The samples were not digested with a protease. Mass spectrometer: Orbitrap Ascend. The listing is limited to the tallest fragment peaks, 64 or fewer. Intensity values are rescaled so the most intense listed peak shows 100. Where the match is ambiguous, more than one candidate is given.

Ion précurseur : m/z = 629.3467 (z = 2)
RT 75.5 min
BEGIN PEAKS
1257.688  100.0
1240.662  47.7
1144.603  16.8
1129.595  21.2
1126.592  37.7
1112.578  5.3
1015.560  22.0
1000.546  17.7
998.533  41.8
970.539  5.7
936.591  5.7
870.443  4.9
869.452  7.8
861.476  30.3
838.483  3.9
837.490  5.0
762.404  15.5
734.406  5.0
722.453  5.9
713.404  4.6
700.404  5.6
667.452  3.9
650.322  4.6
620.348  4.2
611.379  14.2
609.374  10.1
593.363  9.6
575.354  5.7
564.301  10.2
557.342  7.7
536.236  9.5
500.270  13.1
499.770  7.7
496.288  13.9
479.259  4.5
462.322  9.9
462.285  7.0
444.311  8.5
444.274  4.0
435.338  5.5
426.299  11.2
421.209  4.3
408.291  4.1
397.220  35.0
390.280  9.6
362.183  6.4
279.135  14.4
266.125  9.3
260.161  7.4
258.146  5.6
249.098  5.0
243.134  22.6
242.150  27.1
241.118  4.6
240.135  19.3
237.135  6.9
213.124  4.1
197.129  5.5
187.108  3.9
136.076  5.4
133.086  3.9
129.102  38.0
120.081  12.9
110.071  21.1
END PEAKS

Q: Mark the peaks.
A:
* 1257.688 = prec
* 998.533 = b8
* 1126.592 = b9
* 397.220 = y3
* 861.476 = b7
* 242.150 = y2-H2O
* 243.134 = y2-NH3
* 1129.595 = y9
* 110.071 = immonium H
* 240.135 = b2-H2O
* 1000.546 = y8
* 762.404 = b6
* 496.288 = y4
* 609.374 = y5
* 536.236 = b4
* 266.125 = HQ internal
* 499.770 = b8^2
* 260.161 = y2
* 237.135 = VH internal
* 722.453 = y6
* 970.539 = a8
* 258.146 = b2
* 136.076 = immonium Y
* 1112.578 = y9-NH3
* 837.490 = y7
* 734.406 = a6
* 241.118 = b2-NH3
* 479.259 = y4-NH3
* 421.209 = b3
* 620.348 = prec-H2O^2

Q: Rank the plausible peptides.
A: KEYDLIVHQL (99%)

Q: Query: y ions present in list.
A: y2, y3, y4, y5, y6, y7, y8 and y9.